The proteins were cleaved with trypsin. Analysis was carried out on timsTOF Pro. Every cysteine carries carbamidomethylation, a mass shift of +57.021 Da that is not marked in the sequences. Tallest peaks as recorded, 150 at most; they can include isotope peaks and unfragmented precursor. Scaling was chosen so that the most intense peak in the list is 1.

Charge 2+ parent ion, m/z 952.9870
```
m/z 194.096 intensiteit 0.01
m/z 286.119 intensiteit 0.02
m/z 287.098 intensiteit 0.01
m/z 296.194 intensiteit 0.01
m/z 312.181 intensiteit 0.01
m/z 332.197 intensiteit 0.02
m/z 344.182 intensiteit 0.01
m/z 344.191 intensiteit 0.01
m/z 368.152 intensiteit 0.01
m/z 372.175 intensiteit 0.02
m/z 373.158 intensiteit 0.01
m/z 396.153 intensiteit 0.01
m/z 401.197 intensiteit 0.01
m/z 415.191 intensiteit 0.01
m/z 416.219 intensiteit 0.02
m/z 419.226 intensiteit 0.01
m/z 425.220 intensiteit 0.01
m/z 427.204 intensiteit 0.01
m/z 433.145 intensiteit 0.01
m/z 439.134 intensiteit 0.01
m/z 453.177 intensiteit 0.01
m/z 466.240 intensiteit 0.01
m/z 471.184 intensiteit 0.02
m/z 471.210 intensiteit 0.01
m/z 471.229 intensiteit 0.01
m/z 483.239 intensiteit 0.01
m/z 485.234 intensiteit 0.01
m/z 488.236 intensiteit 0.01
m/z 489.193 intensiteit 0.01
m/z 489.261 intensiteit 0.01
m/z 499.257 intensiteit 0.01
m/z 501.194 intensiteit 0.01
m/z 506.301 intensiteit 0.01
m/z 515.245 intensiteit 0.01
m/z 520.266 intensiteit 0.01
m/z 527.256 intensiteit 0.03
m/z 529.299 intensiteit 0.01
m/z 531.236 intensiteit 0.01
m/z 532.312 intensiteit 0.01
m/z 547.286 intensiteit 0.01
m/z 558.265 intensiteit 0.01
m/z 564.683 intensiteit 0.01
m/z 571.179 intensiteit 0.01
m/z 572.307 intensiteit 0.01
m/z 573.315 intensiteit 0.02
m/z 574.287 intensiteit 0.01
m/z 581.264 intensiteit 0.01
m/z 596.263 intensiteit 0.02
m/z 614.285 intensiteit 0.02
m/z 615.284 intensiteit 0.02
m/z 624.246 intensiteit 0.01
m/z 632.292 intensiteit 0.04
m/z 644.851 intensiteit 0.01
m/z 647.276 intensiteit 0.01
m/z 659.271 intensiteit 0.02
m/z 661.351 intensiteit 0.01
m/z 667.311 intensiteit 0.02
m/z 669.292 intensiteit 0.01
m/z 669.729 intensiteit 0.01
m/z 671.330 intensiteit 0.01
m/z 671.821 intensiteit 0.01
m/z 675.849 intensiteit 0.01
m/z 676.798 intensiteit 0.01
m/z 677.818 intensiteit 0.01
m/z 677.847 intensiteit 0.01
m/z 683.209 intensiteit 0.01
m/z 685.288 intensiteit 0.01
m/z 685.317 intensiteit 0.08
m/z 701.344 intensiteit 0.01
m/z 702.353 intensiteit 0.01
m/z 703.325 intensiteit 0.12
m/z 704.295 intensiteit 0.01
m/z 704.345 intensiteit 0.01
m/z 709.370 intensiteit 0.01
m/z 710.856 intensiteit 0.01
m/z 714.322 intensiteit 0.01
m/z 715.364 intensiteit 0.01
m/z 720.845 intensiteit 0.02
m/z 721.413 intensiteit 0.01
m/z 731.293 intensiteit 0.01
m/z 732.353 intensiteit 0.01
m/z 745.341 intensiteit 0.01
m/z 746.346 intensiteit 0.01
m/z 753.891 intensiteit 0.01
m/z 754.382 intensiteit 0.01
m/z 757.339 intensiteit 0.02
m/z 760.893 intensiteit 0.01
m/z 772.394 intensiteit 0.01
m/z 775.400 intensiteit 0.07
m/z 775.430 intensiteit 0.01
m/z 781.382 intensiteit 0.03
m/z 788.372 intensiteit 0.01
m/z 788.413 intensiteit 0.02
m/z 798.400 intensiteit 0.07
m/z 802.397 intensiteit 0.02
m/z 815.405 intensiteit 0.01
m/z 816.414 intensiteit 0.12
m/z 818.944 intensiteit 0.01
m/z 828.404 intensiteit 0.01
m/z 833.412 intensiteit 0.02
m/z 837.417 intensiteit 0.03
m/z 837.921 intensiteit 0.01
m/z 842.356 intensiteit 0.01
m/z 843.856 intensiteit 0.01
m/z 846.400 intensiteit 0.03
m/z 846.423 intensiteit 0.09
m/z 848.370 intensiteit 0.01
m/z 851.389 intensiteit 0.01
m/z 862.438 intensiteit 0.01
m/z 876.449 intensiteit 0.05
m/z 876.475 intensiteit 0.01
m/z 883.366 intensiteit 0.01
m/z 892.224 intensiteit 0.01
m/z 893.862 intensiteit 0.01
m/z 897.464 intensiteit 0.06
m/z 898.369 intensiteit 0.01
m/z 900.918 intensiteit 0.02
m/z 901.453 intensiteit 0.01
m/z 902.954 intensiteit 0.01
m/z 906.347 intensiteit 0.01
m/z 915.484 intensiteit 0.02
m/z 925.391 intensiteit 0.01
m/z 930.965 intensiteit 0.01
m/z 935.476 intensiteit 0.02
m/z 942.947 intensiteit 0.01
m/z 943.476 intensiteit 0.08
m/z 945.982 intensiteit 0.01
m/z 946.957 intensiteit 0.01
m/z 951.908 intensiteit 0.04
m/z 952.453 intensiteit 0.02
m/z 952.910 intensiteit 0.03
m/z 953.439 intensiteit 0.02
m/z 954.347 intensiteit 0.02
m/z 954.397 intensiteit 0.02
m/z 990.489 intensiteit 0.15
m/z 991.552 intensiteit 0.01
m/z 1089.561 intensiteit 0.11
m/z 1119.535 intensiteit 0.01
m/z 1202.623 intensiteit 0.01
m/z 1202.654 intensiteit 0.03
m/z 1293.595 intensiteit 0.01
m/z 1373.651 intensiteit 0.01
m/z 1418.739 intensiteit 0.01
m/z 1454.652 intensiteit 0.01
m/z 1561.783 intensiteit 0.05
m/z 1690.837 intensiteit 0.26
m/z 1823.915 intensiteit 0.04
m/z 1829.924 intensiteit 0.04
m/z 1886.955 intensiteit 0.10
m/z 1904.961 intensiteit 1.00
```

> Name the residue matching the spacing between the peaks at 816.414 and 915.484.
Observed 99.070, residue mass 99.068, matched to valine (V).

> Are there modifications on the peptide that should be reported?
No modifications to list.

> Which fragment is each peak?
332.197 is y4, 419.226 is y5, 532.312 is y6, 661.351 is y7, 775.400 is y8, 876.449 is y9, 990.489 is y10, 1089.561 is y11, 1202.654 is y12, 709.370 is y15++, 1561.783 is y17, 1690.837 is y18, 344.182 is b3, 401.197 is b4, 488.236 is b5, 632.292 is b7, 703.325 is b8, 816.414 is b9, 915.484 is b10, 1373.651 is b14, 772.394 is y17-H2O++, 837.417 is y18-NH3++, 527.256 is b6-H2O, 614.285 is b7-H2O, 685.317 is b8-H2O, 798.400 is b9-H2O, 897.464 is b10-H2O, 788.413 is a9, 1904.961 is p, 837.921 is y18-NH3++ iso1

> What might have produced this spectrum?
#1 TIEGSGSALVNTNELSGGAK - very high, 99%

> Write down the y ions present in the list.
y4, y5, y6, y7, y8, y9, y10, y11, y12, y15, y17 and y18.

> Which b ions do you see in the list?
b3, b4, b5, b7, b8, b9, b10 and b14.